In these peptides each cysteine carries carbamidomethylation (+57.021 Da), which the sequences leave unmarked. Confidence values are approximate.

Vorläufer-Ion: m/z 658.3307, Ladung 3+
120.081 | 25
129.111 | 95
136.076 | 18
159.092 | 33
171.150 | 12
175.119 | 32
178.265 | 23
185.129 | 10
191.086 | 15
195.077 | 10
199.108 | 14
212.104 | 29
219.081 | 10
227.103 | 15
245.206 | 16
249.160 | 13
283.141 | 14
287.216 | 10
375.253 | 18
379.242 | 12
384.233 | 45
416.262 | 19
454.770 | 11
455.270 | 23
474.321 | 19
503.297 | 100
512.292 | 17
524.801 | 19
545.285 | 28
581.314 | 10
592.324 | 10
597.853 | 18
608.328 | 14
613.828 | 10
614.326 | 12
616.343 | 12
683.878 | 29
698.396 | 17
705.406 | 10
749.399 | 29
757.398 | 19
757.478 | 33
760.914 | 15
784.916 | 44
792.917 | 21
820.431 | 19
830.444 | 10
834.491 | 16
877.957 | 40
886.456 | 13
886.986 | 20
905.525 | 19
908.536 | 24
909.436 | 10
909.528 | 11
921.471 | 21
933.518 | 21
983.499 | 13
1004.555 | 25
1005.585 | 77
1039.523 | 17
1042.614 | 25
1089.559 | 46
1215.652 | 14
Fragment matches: 175.119 y(1) +R, 597.853 y(10)++, 683.878 y(12)++ +GD, 749.399 y(13)++ +M, 784.916 y(14)++ +A, 877.957 y(15)++ +W, 219.081 b(2) +M(+15.99)A, 191.086 a(2), 159.092 imm. W
Hits:
  M(+15.99)AWAMGDIIENRPPLSR	high
Modifications: oxidation on M1
Theoretical neutral mass: 1971.9659 Da
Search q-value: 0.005
Measured neutral mass: 1971.970 Da

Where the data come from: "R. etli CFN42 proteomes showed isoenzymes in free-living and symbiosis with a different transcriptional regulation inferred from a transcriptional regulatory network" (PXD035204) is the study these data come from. The sample was prepared from Rhizobium etli CFN 42. Recorded for this sample: strain: CFN42; material: free-living cells; setting: free-living culture; time: 6 h growth; medium: minimal medium with ammonium chloride and succinate. Protease used: trypsin. Data were collected with HCD fragmentation on LTQ.